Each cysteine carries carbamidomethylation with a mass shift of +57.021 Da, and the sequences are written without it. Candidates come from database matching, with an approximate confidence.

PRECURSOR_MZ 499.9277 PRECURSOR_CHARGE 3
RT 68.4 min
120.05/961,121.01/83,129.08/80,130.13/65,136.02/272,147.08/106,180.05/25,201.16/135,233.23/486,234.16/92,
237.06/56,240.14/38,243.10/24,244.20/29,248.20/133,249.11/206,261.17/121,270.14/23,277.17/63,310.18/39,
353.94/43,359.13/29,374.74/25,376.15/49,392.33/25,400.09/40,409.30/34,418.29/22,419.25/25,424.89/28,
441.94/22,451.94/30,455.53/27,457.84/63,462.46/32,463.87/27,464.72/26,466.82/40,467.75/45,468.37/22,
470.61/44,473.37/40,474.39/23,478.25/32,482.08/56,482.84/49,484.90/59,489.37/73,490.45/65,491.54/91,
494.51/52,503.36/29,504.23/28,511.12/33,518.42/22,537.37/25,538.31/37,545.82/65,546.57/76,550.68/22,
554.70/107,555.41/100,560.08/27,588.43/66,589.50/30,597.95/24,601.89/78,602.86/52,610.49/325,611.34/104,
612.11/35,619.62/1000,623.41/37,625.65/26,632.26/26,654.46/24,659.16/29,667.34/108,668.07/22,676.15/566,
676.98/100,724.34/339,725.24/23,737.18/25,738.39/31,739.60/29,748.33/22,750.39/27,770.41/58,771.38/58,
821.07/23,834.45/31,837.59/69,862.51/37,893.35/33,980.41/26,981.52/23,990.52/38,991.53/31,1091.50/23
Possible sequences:
1. KEHHSPHGPTRSK, probability 80%
2. another sequence or form, probability 20%
Marked peaks: 147.08 (y1), 491.54 (y4), 554.70 (b10++), 588.43 (y5), 589.50 (y5 13C), 619.62 (b5), 667.34 (b12-H2O++), 676.15 (b12++)

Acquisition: The specimen is from Homo sapiens. Conditions of this sample: material: neuron-derived exosomes from blood plasma; extract: L1CAM immunocapture, S-trap tryptic digest. Protease: trypsin. Fragmentation: HCD; instrument: Orbitrap Fusion. Low-resolution MS/MS; allow 0.5 m/z on fragment masses.